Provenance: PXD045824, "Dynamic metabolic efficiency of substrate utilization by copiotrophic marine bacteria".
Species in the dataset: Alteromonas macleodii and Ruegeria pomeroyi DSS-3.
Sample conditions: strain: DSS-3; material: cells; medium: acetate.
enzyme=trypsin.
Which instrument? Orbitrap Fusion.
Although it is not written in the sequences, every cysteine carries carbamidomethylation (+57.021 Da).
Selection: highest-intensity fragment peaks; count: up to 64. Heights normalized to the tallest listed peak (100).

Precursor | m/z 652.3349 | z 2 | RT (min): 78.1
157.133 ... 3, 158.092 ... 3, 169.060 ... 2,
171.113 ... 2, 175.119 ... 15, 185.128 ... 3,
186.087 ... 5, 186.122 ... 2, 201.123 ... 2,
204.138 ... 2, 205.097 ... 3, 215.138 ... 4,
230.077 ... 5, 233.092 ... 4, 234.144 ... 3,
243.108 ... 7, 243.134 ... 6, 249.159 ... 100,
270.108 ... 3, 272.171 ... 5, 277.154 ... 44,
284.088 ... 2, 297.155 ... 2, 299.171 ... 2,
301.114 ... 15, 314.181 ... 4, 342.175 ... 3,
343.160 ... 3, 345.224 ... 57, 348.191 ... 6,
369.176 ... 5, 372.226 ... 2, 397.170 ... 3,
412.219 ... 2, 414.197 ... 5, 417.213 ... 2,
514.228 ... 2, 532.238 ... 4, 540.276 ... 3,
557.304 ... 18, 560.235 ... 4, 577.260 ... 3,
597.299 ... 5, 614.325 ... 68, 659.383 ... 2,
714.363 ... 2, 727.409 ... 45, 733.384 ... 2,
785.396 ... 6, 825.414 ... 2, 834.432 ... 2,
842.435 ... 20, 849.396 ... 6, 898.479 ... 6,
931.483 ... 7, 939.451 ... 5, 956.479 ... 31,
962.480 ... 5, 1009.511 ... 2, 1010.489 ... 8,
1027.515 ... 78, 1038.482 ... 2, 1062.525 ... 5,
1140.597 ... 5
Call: YLANDLGPDGIR
Match confidence: 99%
Mods: none
Formula: C57H90N16O19
Theoretical neutral mass: 1302.6568 Da
Precursor error: -1.2 ppm
Bond coverage: 9 of 11
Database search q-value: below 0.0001
Source protein: Enoyl-[acyl-carrier-protein] reductase [NADH] (fabI-3, Q5LKE2)
Location: 173-184
Precursor neutral mass: 1302.655 Da
Assignments: 249.159: a2, 1027.515: y10, 614.325: y6, 345.224: y3, 727.409: y7, 277.154: b2, 956.479: y9, 842.435: y8, 557.304: y5, 175.119: y1, 301.114: AND internal, 1010.489: y10-NH3, 348.191: b3, 1140.597: y11, 414.197: LAND internal, 597.299: y6-NH3, 939.451: y9-NH3, 186.087: AN internal, 230.077: ND internal, 560.235: b5-NH3, 185.128: LA internal, 577.260: b5, 343.160: NDL internal, 158.092: y1-NH3, 540.276: y5-NH3, 157.133: LA-CO internal, 270.108: GPD internal, 299.171: LAN internal, 171.113: LG internal, 1009.511: y10-H2O, 825.414: y8-NH3